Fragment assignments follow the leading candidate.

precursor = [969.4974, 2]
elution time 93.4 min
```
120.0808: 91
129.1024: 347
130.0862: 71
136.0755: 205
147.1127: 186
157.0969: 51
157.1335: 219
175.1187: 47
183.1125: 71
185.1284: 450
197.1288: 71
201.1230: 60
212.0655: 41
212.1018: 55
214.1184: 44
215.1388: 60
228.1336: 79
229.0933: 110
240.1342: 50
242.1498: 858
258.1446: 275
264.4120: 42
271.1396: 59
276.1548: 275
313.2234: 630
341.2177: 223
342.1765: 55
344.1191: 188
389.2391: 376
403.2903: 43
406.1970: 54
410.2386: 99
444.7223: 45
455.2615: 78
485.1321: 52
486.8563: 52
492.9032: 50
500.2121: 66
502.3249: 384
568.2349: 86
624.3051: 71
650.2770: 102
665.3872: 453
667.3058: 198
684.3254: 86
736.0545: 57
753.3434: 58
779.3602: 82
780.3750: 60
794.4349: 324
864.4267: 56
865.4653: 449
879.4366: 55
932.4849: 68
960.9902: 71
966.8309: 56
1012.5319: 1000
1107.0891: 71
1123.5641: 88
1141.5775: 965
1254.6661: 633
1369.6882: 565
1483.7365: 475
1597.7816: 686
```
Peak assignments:
120.0808 → imm. F
129.1024 → y1-H2O
130.0862 → y1-NH3
136.0755 → imm. Y
147.1127 → y1
157.0969 → internal-GV
157.1335 → a2
185.1284 → b2
214.1184 → internal-VN
228.1336 → internal-AGV
229.0933 → internal-NN
242.1498 → b3
258.1446 → y2-H2O
271.1396 → internal-GVN
276.1548 → y2
313.2234 → a4
341.2177 → b4
342.1765 → internal-AGVN
344.1191 → internal-NND
389.2391 → y3
406.1970 → internal-EYL
455.2615 → b5
502.3249 → y4
665.3872 → y5
667.3058 → b7-NH3
684.3254 → b7
794.4349 → y6
865.4653 → y7
960.9902 → precursor-NH3 2+
1012.5319 → y8
1123.5641 → y9-H2O
1141.5775 → y9
1254.6661 → y10
1369.6882 → y11
1483.7365 → y12
1597.7816 → y13
What it could be:
1) LAGVNNDLEFAEYLLEK (secure, 99%)
Molecular formula: C88H136N20O29; Precursor error: +1.1 ppm; Bond coverage: 15 of 16; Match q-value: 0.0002; Species: Candidatus Thiodictyon; Observed mass: 1936.980 Da

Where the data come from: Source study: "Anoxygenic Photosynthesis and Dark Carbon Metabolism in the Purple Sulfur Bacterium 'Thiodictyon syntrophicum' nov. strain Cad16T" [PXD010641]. Organism of origin: Candidatus Thiodictyon syntrophicum str. Cad16. The sample: strain: Cad16T; genome: GCA_002813775.1; material: cells from in situ dialysis bag culture; medium: autotrophic Pfennig's medium II; setting: Lake Cadagno chemocline, in situ. For digestion, trypsin was used. Instrument used: Q Exactive. Fragmentation used: HCD.